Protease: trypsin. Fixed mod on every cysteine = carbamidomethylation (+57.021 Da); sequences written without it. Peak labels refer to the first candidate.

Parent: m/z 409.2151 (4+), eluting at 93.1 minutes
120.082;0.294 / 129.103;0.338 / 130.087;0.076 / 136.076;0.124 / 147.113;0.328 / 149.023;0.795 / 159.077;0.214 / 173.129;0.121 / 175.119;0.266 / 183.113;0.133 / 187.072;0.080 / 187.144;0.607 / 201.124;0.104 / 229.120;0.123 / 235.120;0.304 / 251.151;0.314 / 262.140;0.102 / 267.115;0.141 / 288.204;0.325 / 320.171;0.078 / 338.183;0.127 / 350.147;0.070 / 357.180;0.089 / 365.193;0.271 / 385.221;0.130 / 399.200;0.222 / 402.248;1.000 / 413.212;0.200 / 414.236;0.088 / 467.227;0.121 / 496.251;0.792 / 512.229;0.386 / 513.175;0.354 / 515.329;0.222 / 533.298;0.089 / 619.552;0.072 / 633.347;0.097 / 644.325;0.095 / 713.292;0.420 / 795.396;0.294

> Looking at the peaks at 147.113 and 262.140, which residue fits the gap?
With a residue mass of 115.027, aspartate (D) matches the gap of 115.027.

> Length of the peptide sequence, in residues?
Number of residues: 14.

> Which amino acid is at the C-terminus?
K (lysine).

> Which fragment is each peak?
  129.103 y1-H2O
  130.087 y1-NH3
  147.113 y1
  251.151 b2
  262.140 y2
  350.147 internal PHD
  365.193 b3
  399.200 y3
  496.251 y4
  512.229 b4
  795.396 y7

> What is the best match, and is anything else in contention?
1. LHNM[Oxidation]LTLDALPHDK 0.99
Probably co-isolated: SLHEMDINLR [z=3] - y1 175.119, b2 201.124, y2 288.204, b3 338.183, y3 402.248, b4 467.227, y4 515.329, b6 713.292